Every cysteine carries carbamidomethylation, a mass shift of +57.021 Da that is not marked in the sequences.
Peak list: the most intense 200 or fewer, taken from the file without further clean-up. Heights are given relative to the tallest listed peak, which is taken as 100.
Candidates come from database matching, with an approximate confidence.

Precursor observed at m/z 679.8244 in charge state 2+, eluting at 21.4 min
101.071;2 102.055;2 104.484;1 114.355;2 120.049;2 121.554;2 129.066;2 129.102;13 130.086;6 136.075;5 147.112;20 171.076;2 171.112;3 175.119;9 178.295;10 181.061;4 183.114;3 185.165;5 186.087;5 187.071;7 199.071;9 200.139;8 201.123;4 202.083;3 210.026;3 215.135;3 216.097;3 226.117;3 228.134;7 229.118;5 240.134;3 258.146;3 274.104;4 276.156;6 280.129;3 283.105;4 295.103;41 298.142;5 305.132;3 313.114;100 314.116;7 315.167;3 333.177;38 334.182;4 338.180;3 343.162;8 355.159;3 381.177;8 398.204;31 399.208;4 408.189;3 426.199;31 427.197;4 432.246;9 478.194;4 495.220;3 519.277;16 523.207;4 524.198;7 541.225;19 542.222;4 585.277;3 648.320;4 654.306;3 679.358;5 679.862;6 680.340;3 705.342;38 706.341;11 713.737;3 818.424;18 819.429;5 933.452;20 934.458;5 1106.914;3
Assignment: (-17.03)-QSNLDLGESVGEK
Probability: 99%
Alternative assignments: nothing close
Mods: cyclisation to pyroglutamate on the N-terminus
Monoisotopic mass: 1357.6361 Da
Mass error: -1.4 ppm
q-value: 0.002
Precursor neutral mass: 1357.634 Da
Peaks accounted for: 101.071 -> imm(Q), 102.055 -> imm(E), 129.102 -> y1-18, 130.086 -> y1-17, 147.112 -> y1, 171.076 -> a2, 171.112 -> int(LG), 181.061 -> b2-18, 187.071 -> int(GE), 199.071 -> b2, 200.139 -> int(NL-28), 201.123 -> int(LD-28), 202.083 -> int(SN), 228.134 -> int(NL), 229.118 -> int(LD), 258.146 -> y2-18, 274.104 -> int(GES), 276.156 -> y2, 295.103 -> b3-18, 313.114 -> b3, 314.116 -> b3 isotope, 315.167 -> y3-18, 333.177 -> y3, 334.182 -> y3 isotope, 343.162 -> int(NLD), 398.204 -> a4, 399.208 -> a4 isotope, 408.189 -> b4-18, 426.199 -> b4, 432.246 -> y4, 519.277 -> y5, 524.198 -> b5-17, 541.225 -> b5, 648.320 -> y6, 654.306 -> b6, 705.342 -> y7, 706.341 -> y7 isotope, 818.424 -> y8, 819.429 -> y8 isotope, 933.452 -> y9, 934.458 -> y9 isotope

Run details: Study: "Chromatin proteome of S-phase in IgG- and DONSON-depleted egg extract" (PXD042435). The sample derives from Xenopus laevis. The protein sample was treated with trypsin for digestion. Note that the instrument was Orbitrap Fusion Lumos.